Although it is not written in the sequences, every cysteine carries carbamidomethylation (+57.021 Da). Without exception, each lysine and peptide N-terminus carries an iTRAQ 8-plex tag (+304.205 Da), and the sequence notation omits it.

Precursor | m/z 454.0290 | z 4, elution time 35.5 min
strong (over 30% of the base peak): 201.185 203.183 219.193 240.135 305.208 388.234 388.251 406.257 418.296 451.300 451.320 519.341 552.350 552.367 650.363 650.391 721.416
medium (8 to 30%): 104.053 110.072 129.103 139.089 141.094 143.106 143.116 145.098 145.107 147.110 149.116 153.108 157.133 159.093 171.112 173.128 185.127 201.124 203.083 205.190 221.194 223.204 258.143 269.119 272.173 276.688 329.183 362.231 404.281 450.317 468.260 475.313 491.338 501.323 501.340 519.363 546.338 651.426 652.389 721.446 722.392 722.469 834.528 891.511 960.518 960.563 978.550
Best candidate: TLMALGSLAVTK, very high
Modifications: only the fixed ones | Formula: C67[13C]14H145N19[15N]2O22S | Calculated monoisotopic mass: 1812.1004 Da | Intensity explained: 43% | Bond coverage: 10 of 11 | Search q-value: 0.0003 | From protein: Transgelin (TAGLN, A0ABI8ADB1) | Stretches of unproven order: L5-G6
Ion assignments:
mz,ion
104.05,M immonium
240.14,LGS-H2O internal
258.14,LGS internal
276.69,y2++
305.21,whole tag
406.26,b1
451.32,y1
491.34,a2
501.34,b2-H2O
519.34,b2
552.37,y2
650.39,b3
651.43,y3
721.42,b4
722.47,y4
891.51,b6
960.56,b7-H2O
978.55,b7

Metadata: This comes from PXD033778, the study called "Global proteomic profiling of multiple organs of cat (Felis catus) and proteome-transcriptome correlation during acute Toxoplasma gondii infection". Biological source: Felis catus. Conditions of this sample: time: 7 days post-infection. Digestion: trypsin. Note that the instrument was TripleTOF 5600.